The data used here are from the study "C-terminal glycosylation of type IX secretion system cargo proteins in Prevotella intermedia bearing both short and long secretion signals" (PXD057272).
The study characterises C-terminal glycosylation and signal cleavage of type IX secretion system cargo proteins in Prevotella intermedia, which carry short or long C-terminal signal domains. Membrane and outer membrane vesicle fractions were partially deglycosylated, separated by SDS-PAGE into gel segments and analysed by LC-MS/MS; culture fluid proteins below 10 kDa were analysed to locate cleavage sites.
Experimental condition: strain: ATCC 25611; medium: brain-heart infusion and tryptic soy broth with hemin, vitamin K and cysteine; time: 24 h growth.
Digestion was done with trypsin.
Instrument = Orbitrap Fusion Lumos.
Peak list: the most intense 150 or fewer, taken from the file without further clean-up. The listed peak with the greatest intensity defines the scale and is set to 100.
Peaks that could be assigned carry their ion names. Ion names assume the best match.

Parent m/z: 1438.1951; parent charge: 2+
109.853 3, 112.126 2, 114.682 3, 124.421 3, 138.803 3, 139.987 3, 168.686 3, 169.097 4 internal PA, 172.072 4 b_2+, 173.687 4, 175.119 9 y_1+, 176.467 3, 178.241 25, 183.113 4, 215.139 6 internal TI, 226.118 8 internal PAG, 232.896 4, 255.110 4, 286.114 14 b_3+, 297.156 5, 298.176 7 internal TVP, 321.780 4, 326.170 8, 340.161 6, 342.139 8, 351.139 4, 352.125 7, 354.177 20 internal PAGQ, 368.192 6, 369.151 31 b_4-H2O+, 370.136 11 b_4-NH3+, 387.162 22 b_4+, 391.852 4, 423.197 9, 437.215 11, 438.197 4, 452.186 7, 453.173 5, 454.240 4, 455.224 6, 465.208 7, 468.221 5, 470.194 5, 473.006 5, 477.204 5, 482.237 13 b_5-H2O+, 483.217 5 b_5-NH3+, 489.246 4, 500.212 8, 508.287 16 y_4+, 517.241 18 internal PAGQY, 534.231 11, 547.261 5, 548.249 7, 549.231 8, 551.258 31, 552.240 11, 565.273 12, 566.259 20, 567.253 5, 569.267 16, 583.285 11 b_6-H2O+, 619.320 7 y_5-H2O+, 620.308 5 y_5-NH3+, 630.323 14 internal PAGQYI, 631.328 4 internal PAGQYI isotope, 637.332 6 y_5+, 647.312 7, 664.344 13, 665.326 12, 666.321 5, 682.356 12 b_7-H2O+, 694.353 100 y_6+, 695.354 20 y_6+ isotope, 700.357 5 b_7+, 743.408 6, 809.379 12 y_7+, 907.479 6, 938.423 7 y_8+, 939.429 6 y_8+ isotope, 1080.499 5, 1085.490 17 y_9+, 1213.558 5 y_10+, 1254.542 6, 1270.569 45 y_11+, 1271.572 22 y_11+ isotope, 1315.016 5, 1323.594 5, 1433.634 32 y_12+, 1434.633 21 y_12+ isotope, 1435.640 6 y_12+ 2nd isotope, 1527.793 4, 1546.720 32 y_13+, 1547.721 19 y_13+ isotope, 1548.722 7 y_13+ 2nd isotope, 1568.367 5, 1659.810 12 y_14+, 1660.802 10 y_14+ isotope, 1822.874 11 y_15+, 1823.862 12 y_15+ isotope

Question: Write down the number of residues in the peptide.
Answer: Peptide length = 26 residues.

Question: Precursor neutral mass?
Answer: Multiplying (m/z − 1.00728) by 2 gives a neutral mass of 2874.376 Da.

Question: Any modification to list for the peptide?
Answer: No modifications to list.

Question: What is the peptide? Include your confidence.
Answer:
1) NGNTITVPAGQYILYGQFEDGEYGIR	99%

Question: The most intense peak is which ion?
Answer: The ion observed at m/z 694.353 is y_6+. It represents the last 6 residues (GEYGIR), charge 1+.

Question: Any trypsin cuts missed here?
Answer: The peptide contains none.

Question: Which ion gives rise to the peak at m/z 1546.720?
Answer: m/z 1546.720: y_13+, the last 13 residues (LYGQFEDGEYGIR), charge 1+.